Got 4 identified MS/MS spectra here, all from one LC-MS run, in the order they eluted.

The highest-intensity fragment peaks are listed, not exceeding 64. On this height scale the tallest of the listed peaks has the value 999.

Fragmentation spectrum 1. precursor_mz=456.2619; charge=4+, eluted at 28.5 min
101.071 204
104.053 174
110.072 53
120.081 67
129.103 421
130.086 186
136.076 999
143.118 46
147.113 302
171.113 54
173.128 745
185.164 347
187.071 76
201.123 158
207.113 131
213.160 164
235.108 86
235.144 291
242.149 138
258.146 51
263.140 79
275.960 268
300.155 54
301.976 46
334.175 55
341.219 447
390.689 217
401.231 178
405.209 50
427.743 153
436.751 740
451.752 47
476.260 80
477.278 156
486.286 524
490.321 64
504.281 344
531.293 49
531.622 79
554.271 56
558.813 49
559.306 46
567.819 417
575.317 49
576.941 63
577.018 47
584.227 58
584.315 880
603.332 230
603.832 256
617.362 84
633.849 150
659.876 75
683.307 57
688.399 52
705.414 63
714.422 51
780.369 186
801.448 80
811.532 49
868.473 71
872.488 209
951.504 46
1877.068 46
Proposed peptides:
1) VIQYLAYVASSHKSKK 99%
Mods: none
Organism: Homo sapiens
Observed mass: 1821.018 Da
Fragment assignments: 136.08 is imm Y | 436.75 is y8++ | 486.29 is y9++ | 341.22 is b3+ | 129.10 is y1-H2O+ | 567.82 is y10++ | 185.16 is a2+ | 504.28 is b4+ | 147.11 is y1+ | 235.14 is int YV-CO | 603.83 is y11++ isotope | 603.33 is y11++ | 872.49 is y8+ | 101.07 is imm Q | 130.09 is y1-NH3+ | 401.23 is y7++ | 213.16 is b2+ | 477.28 is y9-H2O++ | 427.74 is y8-H2O++ | 242.15 is int IQ | 207.11 is int AY-CO | 235.11 is int AY | 617.36 is b5+ | 801.45 is y7+ | 263.14 is int YV | 659.88 is y12++ | 334.18 is int AYV | 171.11 is int VA | 110.07 is imm H | 688.40 is b6+ | 258.15 is int VAS | 714.42 is y6+ | 405.21 is int IQY | 558.81 is y10-H2O++ | 451.75 is precursor-H2O++++ | 143.12 is int VA-CO | 559.31 is b15+++

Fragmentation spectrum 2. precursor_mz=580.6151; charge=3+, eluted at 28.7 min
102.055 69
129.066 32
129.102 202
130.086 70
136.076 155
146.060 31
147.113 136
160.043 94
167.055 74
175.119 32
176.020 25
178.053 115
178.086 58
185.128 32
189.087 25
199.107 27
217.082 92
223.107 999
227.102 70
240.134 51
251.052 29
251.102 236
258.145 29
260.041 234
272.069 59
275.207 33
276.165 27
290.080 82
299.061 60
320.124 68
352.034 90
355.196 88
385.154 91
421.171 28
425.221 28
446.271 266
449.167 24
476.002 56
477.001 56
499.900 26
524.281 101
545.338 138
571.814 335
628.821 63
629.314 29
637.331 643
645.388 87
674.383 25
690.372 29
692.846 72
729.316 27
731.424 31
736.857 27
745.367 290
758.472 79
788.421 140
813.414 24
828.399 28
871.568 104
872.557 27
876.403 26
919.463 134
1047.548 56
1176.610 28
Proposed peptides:
1) SYSEPEKMNEVGLTR 99%
Mods: none
Organism: Homo sapiens
Observed mass: 1738.823 Da
Fragment assignments: 223.11 is a2+ | 637.33 is y11++ | 745.37 is y13++ | 446.27 is y4+ | 251.10 is b2+ | 136.08 is imm Y | 788.42 is y7+ | 545.34 is y5+ | 919.46 is y8+ | 524.28 is y9++ | 217.08 is int SE | 355.20 is int PEK | 692.85 is y12-H2O++ | 227.10 is int EP | 102.06 is imm E | 320.12 is b3-H2O+ | 628.82 is y11-NH3++ | 1047.55 is y9+ | 240.13 is int EK-H2O | 175.12 is y1+ | 258.15 is int EK | 1176.61 is y10+ | 199.11 is int EP-CO | 736.86 is y13-NH3++ | 729.32 is int PEKMNE | 276.17 is y2+ | 189.09 is int SE-CO | 674.38 is y6+ | 449.17 is b4-H2O+

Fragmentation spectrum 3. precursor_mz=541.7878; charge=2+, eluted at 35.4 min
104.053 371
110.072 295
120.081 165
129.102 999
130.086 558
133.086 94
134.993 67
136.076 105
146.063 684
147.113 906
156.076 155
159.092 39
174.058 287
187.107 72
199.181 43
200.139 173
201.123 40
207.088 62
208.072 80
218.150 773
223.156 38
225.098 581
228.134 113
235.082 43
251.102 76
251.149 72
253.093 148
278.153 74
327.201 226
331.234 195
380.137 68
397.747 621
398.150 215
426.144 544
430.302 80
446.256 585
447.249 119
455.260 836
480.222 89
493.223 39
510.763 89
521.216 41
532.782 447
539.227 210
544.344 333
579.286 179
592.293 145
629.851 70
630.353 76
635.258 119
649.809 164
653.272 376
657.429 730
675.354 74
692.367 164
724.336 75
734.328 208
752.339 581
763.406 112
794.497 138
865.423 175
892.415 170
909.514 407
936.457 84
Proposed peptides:
1) [Carbamyl]-MNHLNVLAK 90%
Mods: carbamylation on the N-terminus
Organism: Homo sapiens
Observed mass: 1081.561 Da
Fragment assignments: 129.10 is y1-H2O+ | 147.11 is y1+ | 218.15 is y2+ | 657.43 is y6+ | 397.75 is y7++ | 446.26 is y8-NH3++ | 130.09 is y1-NH3+ | 532.78 is precursor-H2O++ | 104.05 is imm M | 544.34 is y5+ | 110.07 is imm H | 327.20 is int LNV | 331.23 is y3+ | 200.14 is y2-H2O+ | 228.13 is int LN | 430.30 is y4+ | 251.15 is int HL | 201.12 is y2-NH3+ | 223.16 is int HL-CO

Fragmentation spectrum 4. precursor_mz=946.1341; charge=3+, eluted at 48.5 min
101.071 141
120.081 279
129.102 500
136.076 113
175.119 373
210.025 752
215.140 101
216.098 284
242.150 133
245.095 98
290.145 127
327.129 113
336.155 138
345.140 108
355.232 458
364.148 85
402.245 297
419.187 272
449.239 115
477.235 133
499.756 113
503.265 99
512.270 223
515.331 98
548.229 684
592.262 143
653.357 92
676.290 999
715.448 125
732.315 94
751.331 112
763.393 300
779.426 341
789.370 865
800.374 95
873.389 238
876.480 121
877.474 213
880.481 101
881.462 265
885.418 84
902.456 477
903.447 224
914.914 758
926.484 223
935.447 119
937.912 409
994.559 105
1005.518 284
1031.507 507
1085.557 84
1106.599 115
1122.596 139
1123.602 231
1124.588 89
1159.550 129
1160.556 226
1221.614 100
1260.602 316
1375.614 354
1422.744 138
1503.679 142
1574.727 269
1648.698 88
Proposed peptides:
1) LTKDFSALESQLQDTQELLQEEN[Deamidated]R 99%
Mods: deamidation on N23
Organism: Homo sapiens
Observed mass: 2835.380 Da
Fragment assignments: 676.29 is y5+ | 789.37 is y6+ | 548.23 is y4+ | 1031.51 is y8+ | 902.46 is y7+ | 355.23 is int LLQ | 175.12 is y1+ | 1375.61 is y11+ | 1260.60 is y10+ | 763.39 is b7+ | 1005.52 is b9+ | 216.10 is int SQ | 120.08 is imm F | 419.19 is y3+ | 903.45 is b16++ | 1503.68 is y12+ | 101.07 is imm Q | 242.15 is int QL | 1159.55 is y9+ | 290.15 is y2+ | 876.48 is b8+ | 327.13 is int ESQ-H2O | 345.14 is int ESQ | 215.14 is b2+ | 503.27 is b9++ | 800.37 is y13-NH3++ | 885.42 is y7-NH3+

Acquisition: Taxon: Homo sapiens. Sample details: strain: HUVEC; material: endothelial cell lysate immunoprecipitate; genotype: p130Cas 15F mutant overexpression; treatment: VEGF; time: 60 min; extract: p130Cas IP; method: nanoLC-MS/MS Q Exactive, label-free DDA. Cleaved with trypsin. Spectra were acquired by HCD fragmentation.